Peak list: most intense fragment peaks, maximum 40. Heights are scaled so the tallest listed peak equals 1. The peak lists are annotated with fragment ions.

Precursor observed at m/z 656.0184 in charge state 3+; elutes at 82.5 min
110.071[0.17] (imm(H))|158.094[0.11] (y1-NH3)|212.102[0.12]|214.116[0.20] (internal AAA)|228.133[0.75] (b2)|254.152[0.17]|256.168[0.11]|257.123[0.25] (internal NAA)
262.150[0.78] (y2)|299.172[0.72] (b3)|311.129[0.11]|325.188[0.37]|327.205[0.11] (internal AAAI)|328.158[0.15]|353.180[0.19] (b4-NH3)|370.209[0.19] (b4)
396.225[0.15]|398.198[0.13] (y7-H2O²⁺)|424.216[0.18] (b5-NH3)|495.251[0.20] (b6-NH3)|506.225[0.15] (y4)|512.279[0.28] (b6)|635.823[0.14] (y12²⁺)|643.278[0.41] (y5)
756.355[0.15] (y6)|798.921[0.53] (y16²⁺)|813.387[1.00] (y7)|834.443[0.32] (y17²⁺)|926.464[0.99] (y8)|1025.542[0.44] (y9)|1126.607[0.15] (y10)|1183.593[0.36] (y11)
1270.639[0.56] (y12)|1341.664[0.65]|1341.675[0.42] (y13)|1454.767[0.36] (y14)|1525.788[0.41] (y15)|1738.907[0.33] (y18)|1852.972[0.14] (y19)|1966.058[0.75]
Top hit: LNAAAAIASGTVLGLHEDSR (prob. 0.99)
PTMs: none; Elemental formula: C83H140N26O29; Mass error: +2.8 ppm; Explained intensity: 81%; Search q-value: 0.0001; Neutral mass: 1965.033 Da

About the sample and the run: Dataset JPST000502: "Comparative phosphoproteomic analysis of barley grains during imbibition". Recorded for this sample: organism: Hordeum vulgare; strain: Golden Promise; material: embryo; extract: phosphopeptide enrichment (HAMMOC, titania). The protease here was trypsin. The mass spectrometer was TripleTOF 5600.